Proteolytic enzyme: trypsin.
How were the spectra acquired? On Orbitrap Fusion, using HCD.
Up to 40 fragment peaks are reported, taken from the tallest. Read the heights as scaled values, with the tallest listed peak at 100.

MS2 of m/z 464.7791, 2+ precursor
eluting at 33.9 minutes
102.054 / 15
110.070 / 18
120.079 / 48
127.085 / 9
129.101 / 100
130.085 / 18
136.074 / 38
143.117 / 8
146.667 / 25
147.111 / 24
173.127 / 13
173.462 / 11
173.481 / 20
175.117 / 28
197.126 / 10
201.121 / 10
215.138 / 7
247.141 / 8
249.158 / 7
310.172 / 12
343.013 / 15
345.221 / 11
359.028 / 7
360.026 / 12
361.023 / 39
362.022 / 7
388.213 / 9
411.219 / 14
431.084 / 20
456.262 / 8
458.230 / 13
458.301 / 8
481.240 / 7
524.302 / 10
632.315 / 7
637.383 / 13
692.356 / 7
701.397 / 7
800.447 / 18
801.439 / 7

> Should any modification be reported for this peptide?
No, nothing to report.

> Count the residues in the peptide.
7 residues in total.

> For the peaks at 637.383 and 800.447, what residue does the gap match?
gap=163.064; residue=tyrosine (Y); residue mass=163.063

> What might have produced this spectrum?
  KYIITYK (high)

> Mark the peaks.
  129.101 y(1)-H2O
  130.085 y(1)-NH3
  136.074 Y immonium
  147.111 y(1)
  310.172 y(2)
  411.219 y(3)
  456.262 precursor-NH3 2+
  524.302 y(4)
  637.383 y(5)
  800.447 y(6)

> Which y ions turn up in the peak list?
y1, y2, y3, y4, y5 and y6.